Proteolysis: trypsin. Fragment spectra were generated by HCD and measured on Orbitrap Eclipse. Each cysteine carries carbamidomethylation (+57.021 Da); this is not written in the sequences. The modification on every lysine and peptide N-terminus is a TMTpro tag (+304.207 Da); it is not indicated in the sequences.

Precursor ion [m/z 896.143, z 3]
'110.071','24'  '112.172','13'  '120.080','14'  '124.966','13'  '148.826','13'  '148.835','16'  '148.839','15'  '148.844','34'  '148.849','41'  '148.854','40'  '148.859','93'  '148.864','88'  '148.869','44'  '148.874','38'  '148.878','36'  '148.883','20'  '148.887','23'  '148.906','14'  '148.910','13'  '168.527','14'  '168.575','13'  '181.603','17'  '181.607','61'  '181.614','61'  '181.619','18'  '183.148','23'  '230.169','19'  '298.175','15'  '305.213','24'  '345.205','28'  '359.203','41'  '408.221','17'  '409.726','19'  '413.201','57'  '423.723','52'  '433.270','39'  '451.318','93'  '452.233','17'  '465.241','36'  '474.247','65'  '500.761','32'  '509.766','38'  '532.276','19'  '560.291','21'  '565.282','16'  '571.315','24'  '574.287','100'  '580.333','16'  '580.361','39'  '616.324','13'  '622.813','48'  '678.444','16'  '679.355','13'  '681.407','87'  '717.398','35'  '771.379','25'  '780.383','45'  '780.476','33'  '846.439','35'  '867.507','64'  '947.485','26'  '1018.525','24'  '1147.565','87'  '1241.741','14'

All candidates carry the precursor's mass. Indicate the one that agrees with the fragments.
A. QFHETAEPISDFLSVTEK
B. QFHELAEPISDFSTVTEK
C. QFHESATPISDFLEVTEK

A
b and y ions matched: 20 for A, 10 for B and 10 for C.

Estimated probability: 99%
Annotated peaks: 574.287 = b7++; 451.318 = y1; 1147.565 = b7; 681.407 = y3; 474.247 = b5++; 867.507 = y5; 413.201 = int PISD; 423.723 = b4++; 622.813 = b8++; 780.383 = b11++; 359.203 = b3++; 580.361 = y2; 433.270 = b1; 509.766 = b6++; 465.241 = b5-H2O++; 717.398 = b3; 846.439 = b4; 780.476 = y4; 500.761 = b6-H2O++; 947.485 = b5; 771.379 = b11-H2O++; 305.213 = intact tag; 1018.525 = b6; 110.071 = imm(H); 580.333 = b2; 565.282 = b7-H2O++; 298.175 = int PIS; 120.080 = imm(F); 679.355 = b9++